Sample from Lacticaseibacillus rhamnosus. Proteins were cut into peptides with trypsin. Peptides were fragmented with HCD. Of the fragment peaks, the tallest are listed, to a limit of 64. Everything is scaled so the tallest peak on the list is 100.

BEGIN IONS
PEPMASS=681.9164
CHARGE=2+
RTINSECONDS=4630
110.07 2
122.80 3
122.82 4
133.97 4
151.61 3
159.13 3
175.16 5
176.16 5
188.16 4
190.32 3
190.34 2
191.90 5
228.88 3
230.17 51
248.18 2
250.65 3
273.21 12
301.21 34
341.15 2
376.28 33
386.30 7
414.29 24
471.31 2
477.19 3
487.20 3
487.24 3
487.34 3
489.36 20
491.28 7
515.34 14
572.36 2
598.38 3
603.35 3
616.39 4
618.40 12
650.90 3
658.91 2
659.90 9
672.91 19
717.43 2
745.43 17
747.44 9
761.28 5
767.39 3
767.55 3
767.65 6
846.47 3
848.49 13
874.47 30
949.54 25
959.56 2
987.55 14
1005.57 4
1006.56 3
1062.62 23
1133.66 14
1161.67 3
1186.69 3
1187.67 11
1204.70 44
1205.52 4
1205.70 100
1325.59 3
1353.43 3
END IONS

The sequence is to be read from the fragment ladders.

Precursor: m/z 681.9164; charge: 2+; neutral mass: 1361.818 Da.

y-ion series, C-terminus onward, starting at 19.018 (water plus a proton):
y1 376.28: +357.26 = K(+229.16)
y2 489.36: +113.08 = L/I
y3 618.40: +129.04 = E
y4 747.44: +129.04 = E
y5 848.49: +101.05 = T
y6 949.54: +101.05 = T
y7 1062.62: +113.08 = L/I
How far from the last y ion to MH+? 300.21 = A with the terminal +229.16

In the b series, reading runs from the N-terminus and begins at a proton (1.007):
b1 301.21: +300.20 = A with the terminal +229.16
b2 414.29: +113.08 = L/I
b3 515.34: +101.05 = T
b4 616.39: +101.05 = T
b5 745.43: +129.04 = E
b6 874.47: +129.04 = E
b7 987.55: +113.08 = L/I
Taking water and the last b ion from MH+ leaves 357.26 = K(+229.16)

The matching sequence is (tmt)-ALTTEEIK(tmt), which has a calculated mass of 1361.817 Da. Note that the steps do not separate L from I.

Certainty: firm, 99%
Peak labels: 230.17 is cleaved tag; 301.21 is b1; 376.28 is y1; 874.47 is b6; 949.54 is y6; 414.29 is b2; 1062.62 is y7; 489.36 is y2; 672.91 is p-H2O++; 745.43 is b5; 515.34 is b3; 987.55 is b7; 848.49 is y5; 273.21 is a1; 618.40 is y3; 747.44 is y4; 386.30 is a2; 616.39 is b4; 846.47 is a6; 487.34 is a3; 598.38 is b4-H2O; 959.56 is a7; 717.43 is a5